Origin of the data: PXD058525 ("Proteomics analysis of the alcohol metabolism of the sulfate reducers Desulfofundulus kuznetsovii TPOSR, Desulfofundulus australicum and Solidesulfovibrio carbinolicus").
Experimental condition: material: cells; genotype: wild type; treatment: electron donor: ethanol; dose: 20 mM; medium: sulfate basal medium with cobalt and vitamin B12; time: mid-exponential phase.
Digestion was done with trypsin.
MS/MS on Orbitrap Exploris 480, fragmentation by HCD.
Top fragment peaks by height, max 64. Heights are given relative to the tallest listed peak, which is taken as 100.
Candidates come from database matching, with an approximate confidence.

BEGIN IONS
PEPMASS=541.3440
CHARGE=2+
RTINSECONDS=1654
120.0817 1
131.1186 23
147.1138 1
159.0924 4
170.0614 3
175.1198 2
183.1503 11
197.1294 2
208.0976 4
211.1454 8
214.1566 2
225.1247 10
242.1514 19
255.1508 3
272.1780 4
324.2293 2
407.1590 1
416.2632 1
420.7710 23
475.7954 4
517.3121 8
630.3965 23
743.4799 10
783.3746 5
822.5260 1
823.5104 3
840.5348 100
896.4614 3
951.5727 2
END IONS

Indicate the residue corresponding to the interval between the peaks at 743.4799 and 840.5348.
Delta = 97.0549; match: proline (P) (residue mass 97.0528).

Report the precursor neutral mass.
Multiplying (m/z − 1.00728) by 2 gives a neutral mass of 1080.673 Da.

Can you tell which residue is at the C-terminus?
Arginine (R).

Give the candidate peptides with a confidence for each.
LQPLLTQLR
Confidence: near certain

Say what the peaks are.
y7	840.5348
y5	630.3965
y7^2	420.7710
b2	242.1514
int PL-CO	183.1503
y6	743.4799
b2-NH3	225.1247
y4	517.3121
int PL	211.1454
y8-H2O^2	475.7954
y7-NH3	823.5104
a2	214.1566
y1	175.1198
y8-NH3	951.5727
int PLL	324.2293
y3	416.2632
y7-H2O	822.5260

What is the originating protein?
Membrane protein insertase YidC (yidC, A0A4V0YQM7, Solidesulfovibrio carbinolicus), residues 375 to 383.